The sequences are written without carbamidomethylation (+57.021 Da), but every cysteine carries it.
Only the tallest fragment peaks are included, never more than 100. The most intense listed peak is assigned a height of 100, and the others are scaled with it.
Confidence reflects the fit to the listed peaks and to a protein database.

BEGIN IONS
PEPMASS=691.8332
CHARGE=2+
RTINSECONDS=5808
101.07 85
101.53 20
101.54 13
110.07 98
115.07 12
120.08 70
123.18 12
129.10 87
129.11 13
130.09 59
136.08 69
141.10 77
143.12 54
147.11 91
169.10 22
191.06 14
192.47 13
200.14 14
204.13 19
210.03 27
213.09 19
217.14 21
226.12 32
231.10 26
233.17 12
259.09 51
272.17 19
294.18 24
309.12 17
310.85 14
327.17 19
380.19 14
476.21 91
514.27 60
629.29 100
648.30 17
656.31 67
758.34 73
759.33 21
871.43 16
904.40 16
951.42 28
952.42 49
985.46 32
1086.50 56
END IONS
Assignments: y1 at 147.11 | y2 at 294.18 | y4 at 514.27 | y5 at 629.29 | y6 at 758.34 | y7 at 871.43 | y8 at 985.46 | y9 at 1086.50 | y11++ at 656.31 | b2 at 169.10 | y1-H2O at 129.10 | y1-NH3 at 130.09 | b4-H2O at 380.19 | a2 at 141.10 | internal-PQ at 226.12 | internal-PQT at 327.17 | immonium Q at 101.07 | immonium F at 120.08 | immonium Y at 136.08
Putative IDs:
#1 APQTNIEN[+0.9840]GYFK: 0.99
Modifications: deamidation on N8
Calculated monoisotopic mass: 1381.6514 Da
Mass error: +0.3 ppm
Matched intensity: 60%
Bonds covered: 10 of 11
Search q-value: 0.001
Residues the ladder does not order: G9-Y10

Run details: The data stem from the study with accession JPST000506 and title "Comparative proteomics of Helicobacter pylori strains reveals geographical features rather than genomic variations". Experimental condition: organism: Helicobacter pylori. The protein sample was treated with trypsin for digestion.